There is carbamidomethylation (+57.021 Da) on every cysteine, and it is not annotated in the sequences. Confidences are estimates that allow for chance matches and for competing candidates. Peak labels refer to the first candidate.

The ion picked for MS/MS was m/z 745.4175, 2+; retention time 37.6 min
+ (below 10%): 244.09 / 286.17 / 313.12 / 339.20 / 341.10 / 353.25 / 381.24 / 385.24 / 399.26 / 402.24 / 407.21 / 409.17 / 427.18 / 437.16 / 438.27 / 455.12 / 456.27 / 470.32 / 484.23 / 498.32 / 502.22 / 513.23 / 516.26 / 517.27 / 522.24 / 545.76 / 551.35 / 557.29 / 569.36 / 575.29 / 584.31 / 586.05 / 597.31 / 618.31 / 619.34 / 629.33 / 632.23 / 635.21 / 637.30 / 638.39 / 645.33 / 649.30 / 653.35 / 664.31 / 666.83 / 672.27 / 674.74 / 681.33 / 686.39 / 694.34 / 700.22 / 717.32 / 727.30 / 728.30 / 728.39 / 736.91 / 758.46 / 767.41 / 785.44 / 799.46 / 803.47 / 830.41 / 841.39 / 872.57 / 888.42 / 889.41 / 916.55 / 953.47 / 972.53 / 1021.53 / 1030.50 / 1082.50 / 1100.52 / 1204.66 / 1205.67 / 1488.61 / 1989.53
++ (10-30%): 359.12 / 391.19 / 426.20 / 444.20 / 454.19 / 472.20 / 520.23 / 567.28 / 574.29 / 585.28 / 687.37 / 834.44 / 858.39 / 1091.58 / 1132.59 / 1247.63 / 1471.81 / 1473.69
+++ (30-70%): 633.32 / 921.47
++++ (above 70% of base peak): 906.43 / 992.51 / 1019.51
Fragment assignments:
y9: 992.51
y8: 921.47
y10: 1091.58
y5: 574.29
y7: 834.44
y6: 687.37
b4: 399.26
y4: 517.27
b5: 498.32
b6: 569.36
y12^2+: 653.35
b8-H2O: 785.44
b3: 286.17
b4-H2O: 381.24
b7-H2O: 638.39
precursor-NH3^2+: 736.91
b8: 803.47
y3: 402.24
b9: 916.55
b6-H2O: 551.35
y11: 1204.66
Proposed peptides:
1. IATLVASFLGDQVR, probability 99%
Modified residues: none
Elemental formula: C67H112N18O20
Matched intensity: 29%
Precursor neutral mass: 1488.820 Da
Apparently also in the isolation window: ENDILCLLESER (2+, m/z 745.86): b2 244.09, b3 359.12, y3 391.19, b4 472.20, y4 520.23, b5 585.28, y5 633.32, b7 858.39, y7 906.43, y8 1019.51, b9 1100.52, y9 1132.59

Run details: The sample is from Periconia digitata. Sample details: strain: Y3 (CNCM I-4278); material: mycelium. Protein digestion was performed with trypsin. The mass spectrometer used for acquisition was timsTOF Pro.